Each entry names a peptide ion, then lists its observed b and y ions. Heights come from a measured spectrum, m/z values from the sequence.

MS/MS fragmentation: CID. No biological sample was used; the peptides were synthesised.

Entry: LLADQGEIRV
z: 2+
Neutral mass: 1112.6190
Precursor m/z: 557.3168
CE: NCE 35
# m/z	интенсивность	отнесение
227.1754	330	b2
274.1874	190	y2
298.2125	90	b3
351.2007	30	y6(2+)
387.2714	210	y3
408.7141	20	y7(2+)
413.2395	130	b4
444.2327	160	y8(2+)
498.7773	660	b9(2+)
500.7747	140	y9(2+)
516.3140	60	y4
541.2980	110	b5
573.3355	310	y5
598.3195	20	b6
701.3940	240	y6
727.3621	90	b7
816.4210	290	y7
840.4462	100	b8
887.4581	1000	y8
1000.5422	20	y9
$$$$

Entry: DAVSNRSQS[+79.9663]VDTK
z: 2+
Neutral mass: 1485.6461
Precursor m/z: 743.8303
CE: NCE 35
# m/z	интенсивность	отнесение
248.1605	350	y2
363.1874	100	y3
462.2558	90	y4
513.2061	20	b9(2+)
557.7480	30	y9(2+)
601.2641	110	y10(2+)
620.2537	10	b11(2+)
629.2542	80	y5
643.3158	80	b6
650.7983	70	y11(2+)
670.7775	50	b12(2+)
686.3168	1000	y12(2+)
730.3478	40	b7
844.3448	30	y7
858.4064	90	b8
1124.4731	40	b10
1239.5001	250	b11
1340.5479	20	b12
$$$$

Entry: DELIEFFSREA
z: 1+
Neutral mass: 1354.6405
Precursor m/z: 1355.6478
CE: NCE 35
# m/z	интенсивность	отнесение
600.2875	10	b5
609.2991	20	y5
747.3560	20	b6
756.3675	240	y6
885.4101	20	y7
894.4244	20	b7
998.4942	30	y8
1111.5782	370	y9
1137.5575	130	b9
1240.6208	1000	y10
1266.6001	140	b10
$$$$

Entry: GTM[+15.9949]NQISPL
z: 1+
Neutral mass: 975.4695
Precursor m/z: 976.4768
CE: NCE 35
# m/z	интенсивность	отнесение
420.1548	24	b4
548.2133	129	b5
557.3293	24	y5
661.2974	459	b6
671.3723	35	y6
748.3294	1000	b7
818.4077	35	y7
845.3822	47	b8
$$$$

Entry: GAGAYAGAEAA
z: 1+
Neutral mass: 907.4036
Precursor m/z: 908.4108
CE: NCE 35
# m/z	интенсивность	отнесение
418.1932	10	y5
420.1878	10	b5
489.2303	90	y6
491.2249	110	b6
548.2463	30	b7
619.2834	150	b8
652.2937	80	y7
723.3308	10	y8
748.3260	480	b9
780.3522	40	y9
819.3632	1000	b10
$$$$

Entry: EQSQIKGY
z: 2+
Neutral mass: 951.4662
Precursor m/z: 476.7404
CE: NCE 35
# m/z	интенсивность	отнесение
182.0812	330	y1
239.1026	210	y2
240.6445	200	y4(2+)
258.1085	50	b2
348.1898	60	y6(2+)
367.1976	1000	y3
386.2034	80	b7(2+)
480.2816	60	y4
586.2831	30	b5
608.3402	70	y5
695.3723	240	y6
714.3781	20	b6
771.3995	60	b7
$$$$

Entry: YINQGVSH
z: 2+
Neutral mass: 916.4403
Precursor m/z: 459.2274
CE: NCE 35
# m/z	интенсивность	отнесение
156.0768	10	y1
243.1088	70	y2
277.1547	280	b2
321.1537	60	y6(2+)
342.1772	30	y3
377.6957	20	y7(2+)
391.1976	60	b3
399.1987	150	y4
519.2562	50	b4
527.2573	50	y5
641.3002	1000	y6
675.3461	20	b6
754.3842	30	y7
$$$$

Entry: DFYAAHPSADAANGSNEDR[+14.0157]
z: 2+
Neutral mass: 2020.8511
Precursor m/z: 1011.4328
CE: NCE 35
# m/z	интенсивность	отнесение
426.1660	20	b3
497.2031	20	b4
568.2402	40	b5
634.2791	10	y5
659.2869	40	y13(2+)
691.3005	20	y6
705.2991	240	b6
727.8163	30	y14(2+)
763.3350	50	y15(2+)
798.8535	20	y16(2+)
802.3519	20	b7
805.3435	20	y7
876.3806	30	y8
880.3851	30	y17(2+)
889.3839	20	b8
947.4177	250	y9
953.9194	150	y18(2+)
960.4210	40	b9
1062.4447	50	y10
1075.4480	120	b10
1133.4818	20	y11
1146.4851	30	b11
1217.5222	20	b12
1220.5138	60	y12
1317.5665	1000	y13
1331.5651	10	b13
1388.5865	10	b14
1454.6255	110	y14
1525.6626	20	y15
1718.7041	20	b17
1833.7311	40	b18
$$$$

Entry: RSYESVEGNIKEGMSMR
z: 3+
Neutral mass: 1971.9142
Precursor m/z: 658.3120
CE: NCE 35
# m/z	интенсивность	отнесение
244.1404	20	b2
306.1594	20	y2
361.6770	10	b6(2+)
393.1915	70	y3
407.2037	20	b3
419.6991	200	y7(2+)
426.1983	30	b7(2+)
454.7090	10	b8(2+)
476.2411	70	y8(2+)
511.7305	20	b9(2+)
524.2319	90	y4
533.2626	50	y9(2+)
536.2463	130	b4
561.7734	470	y10(2+)
568.2725	140	b10(2+)
581.2534	610	y5
623.2784	140	b5
626.2947	100	y11(2+)
632.3200	80	b11(2+)
675.8289	10	y12(2+)
696.8413	250	b12(2+)
710.2960	1000	y6
719.3448	110	y13(2+)
722.3468	280	b6
725.3521	40	b13(2+)
783.8661	30	y14(2+)
790.8723	10	b14(2+)
834.3883	30	b15(2+)
838.3910	690	y7
851.3893	430	b7
865.3978	40	y15(2+)
899.9086	30	b16(2+)
908.4108	190	b8
951.4750	70	y8
1022.4537	380	b9
1065.5179	10	y9
1122.5394	40	y10
1135.5378	350	b10
1251.5820	20	y11
1263.6328	20	b11
$$$$

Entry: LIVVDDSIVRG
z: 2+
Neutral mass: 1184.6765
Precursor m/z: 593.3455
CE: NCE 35
# m/z	интенсивность	отнесение
227.1754	330	b2
232.1404	80	y2
326.2438	240	b3
331.2088	110	y3
425.3122	120	b4
444.2929	50	y4
480.2614	170	y9(2+)
531.3250	80	y5
536.8035	30	y10(2+)
540.3392	80	b5
555.8295	550	b10(2+)
646.3519	140	y6
655.3661	90	b6
742.3981	40	b7
761.3788	560	y7
855.4822	70	b8
860.4472	630	y8
954.5506	80	b9
959.5156	1000	y9
$$$$

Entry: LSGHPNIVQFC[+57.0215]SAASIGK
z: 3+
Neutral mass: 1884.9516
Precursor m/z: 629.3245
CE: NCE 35
# m/z	интенсивность	отнесение
201.1234	30	b2
204.1343	160	y2
246.6319	10	b5(2+)
258.1448	30	b3
303.6534	20	b6(2+)
317.2183	150	y3
360.1954	50	b7(2+)
395.2037	430	b4
397.1973	220	y8(2+)
404.2504	300	y4
409.7296	430	b8(2+)
470.7315	760	y9(2+)
473.7589	1000	b9(2+)
475.2875	460	y5
492.2565	30	b5
534.7607	450	y10(2+)
546.3246	340	y6
547.2931	850	b10(2+)
584.2950	250	y11(2+)
606.2994	170	b6
633.3566	40	y7
640.8370	30	y12(2+)
670.8244	110	b12(2+)
697.8585	160	y13(2+)
706.3430	250	b13(2+)
719.3835	400	b7
741.8616	320	b14(2+)
746.3848	210	y14(2+)
785.3776	130	b15(2+)
793.3873	710	y8
814.9143	120	y15(2+)
818.4519	480	b8
841.9196	280	b16(2+)
843.4250	110	y16(2+)
870.4303	150	b17(2+)
886.9410	80	y17(2+)
940.4557	900	y9
946.5105	420	b9
1068.5143	420	y10
1093.5789	120	b10
$$$$